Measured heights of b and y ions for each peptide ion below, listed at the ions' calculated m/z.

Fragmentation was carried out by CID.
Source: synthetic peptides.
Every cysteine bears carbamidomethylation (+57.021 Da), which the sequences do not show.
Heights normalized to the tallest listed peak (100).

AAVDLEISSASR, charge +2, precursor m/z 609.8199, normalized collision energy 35
175.12	2% (y1)
242.15	4% (b3)
262.15	16% (y2)
333.19	20% (y3)
357.18	9% (b4)
420.22	75% (y4)
431.74	1% (y8^2)
470.26	32% (b5)
489.25	5% (y9^2)
507.25	100% (y5)
538.78	37% (y10^2)
574.30	4% (y11^2)
599.30	38% (b6)
620.34	69% (y6)
712.39	64% (b7)
749.38	75% (y7)
799.42	50% (b8)
862.46	24% (y8)
886.45	11% (b9)
957.49	12% (b10)
977.49	39% (y9)
1044.52	8% (b11)
1076.56	8% (y10)

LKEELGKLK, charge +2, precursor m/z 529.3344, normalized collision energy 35
242.19	21% (b2)
260.20	6% (y2)
371.23	12% (b3)
388.29	2% (y3)
399.74	2% (b7^2)
445.31	15% (y4)
456.28	4% (b8^2)
472.79	41% (y8^2)
500.27	7% (b4)
558.40	15% (y5)
613.36	7% (b5)
670.38	7% (b6)
687.44	21% (y6)
798.47	27% (b7)
816.48	100% (y7)
911.56	14% (b8)
944.58	2% (y8)

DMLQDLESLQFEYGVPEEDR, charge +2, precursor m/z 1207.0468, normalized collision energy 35
419.19	2% (y3)
548.23	1% (y4)
645.28	100% (y5)
716.33	2% (b6)
744.35	5% (y6)
784.86	2% (y13^2)
801.37	26% (y7)
845.37	5% (b7)
932.40	3% (b8)
964.44	25% (y8)
1027.47	8% (y17^2)
1045.49	9% (b9)
1093.48	15% (y9)
1149.53	1% (y19^2)
1173.55	8% (b10)
1240.55	23% (y10)
1320.61	9% (b11)
1368.61	19% (y11)
1449.66	11% (b12)
1481.69	5% (y12)
1568.72	12% (y13)
1612.72	10% (b13)
1669.74	5% (b14)
1697.77	5% (y14)
1768.81	67% (b15)
1810.85	2% (y15)
1925.88	1% (y16)

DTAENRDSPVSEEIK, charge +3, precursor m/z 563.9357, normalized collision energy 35
217.08	7% (b2)
260.20	3% (y2)
288.12	1% (b3)
401.22	26% (y7^2)
401.67	8% (b7^2)
417.16	2% (b4)
445.19	12% (b8^2)
493.71	6% (b9^2)
518.28	2% (y4)
543.25	13% (b10^2)
580.30	2% (y10^2)
586.76	2% (b11^2)
605.31	16% (y5)
637.32	9% (y11^2)
701.84	31% (y12^2)
704.38	8% (y6)
715.81	3% (b13^2)
737.36	100% (y13^2)
772.35	2% (b14^2)
801.44	17% (y7)
802.33	7% (b7)
888.47	2% (y8)
889.36	10% (b8)

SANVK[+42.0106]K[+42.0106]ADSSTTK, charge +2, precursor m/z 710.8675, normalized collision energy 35
248.16	6% (y2)
273.12	9% (b3)
349.21	12% (y3)
355.17	4% (y7^2)
356.70	1% (b6^2)
372.19	22% (b4)
436.24	21% (y4)
440.22	3% (y8^2)
523.27	52% (y5)
525.28	35% (y9^2)
542.29	43% (b5)
574.81	18% (y10^2)
631.83	76% (y11^2)
638.30	51% (y6)
667.35	4% (y12^2)
783.44	24% (b7)
879.44	97% (y8)
898.46	20% (b8)
985.49	15% (b9)
1049.55	100% (y9)
1072.53	6% (b10)
1148.62	19% (y10)
1173.57	4% (b11)
1262.66	3% (y11)
1274.62	6% (b12)

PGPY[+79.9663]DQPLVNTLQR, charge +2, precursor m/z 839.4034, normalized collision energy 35
303.18	3% (y2)
416.26	5% (y3)
495.16	16% (b4)
517.31	10% (y4)
592.33	9% (y10^2)
610.19	94% (b5)
631.35	56% (y5)
713.84	2% (y11^2)
730.42	23% (y6)
738.25	39% (b6)
762.37	29% (y12^2)
790.88	14% (y13^2)
940.56	100% (y8)
948.39	11% (b8)
1047.45	30% (b9)
1068.62	87% (y9)
1161.50	7% (b10)
1183.64	5% (y10)
1262.55	2% (b11)
1375.63	2% (b12)
1503.69	5% (b13)